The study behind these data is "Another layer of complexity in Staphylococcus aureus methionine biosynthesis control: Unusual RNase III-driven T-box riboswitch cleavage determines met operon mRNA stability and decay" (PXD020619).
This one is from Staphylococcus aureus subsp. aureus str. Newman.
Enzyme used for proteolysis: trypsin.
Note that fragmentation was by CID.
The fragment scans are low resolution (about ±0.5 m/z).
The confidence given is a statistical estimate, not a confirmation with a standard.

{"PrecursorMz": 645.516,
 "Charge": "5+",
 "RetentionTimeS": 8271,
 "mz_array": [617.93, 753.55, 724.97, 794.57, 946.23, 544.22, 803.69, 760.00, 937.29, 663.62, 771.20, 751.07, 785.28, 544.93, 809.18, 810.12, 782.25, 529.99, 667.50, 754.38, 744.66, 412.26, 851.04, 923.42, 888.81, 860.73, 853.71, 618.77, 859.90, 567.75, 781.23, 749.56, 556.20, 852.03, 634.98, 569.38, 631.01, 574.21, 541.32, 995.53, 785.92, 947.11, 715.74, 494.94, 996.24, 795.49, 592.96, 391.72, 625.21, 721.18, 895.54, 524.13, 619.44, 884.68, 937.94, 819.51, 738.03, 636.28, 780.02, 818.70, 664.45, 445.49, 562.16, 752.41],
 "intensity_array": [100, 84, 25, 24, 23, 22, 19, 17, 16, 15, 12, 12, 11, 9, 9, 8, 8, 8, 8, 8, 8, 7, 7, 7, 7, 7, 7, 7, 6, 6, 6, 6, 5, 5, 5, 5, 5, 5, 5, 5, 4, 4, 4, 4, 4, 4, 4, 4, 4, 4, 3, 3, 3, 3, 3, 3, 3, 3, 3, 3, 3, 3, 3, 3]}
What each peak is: y5 at 541.32 | y10²⁺ at 544.22 | b5 at 574.21 | y11²⁺ at 617.93 | y12²⁺ at 667.50 | y14²⁺ at 753.55 | b13²⁺ at 760.00 | y21³⁺ at 771.20 | b7-H2O at 782.25 | b14-H2O²⁺ at 794.57 | b14²⁺ at 803.69 | b17-H2O²⁺ or b17-NH3²⁺ at 937.29 | b17²⁺ at 946.23
Peptide call: ESKNDPELGKYWASLGDVFVNDAFGTAHR (firm, 99%)
Modifications: none
Formula: C144H211N39O46
Calculated monoisotopic mass: 3222.5370 Da
Share of listed intensity explained: 54%
Bonds covered: 9 of 28
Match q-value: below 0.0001
Protein: Phosphoglycerate kinase (pgk, A6QF82)
Residues: 128-156
Precursor neutral mass: 3222.544 Da
Order not shown by the fragments: E1-D5, P6-L8, G9-A13, G16-D17, V20-F24, G25-R29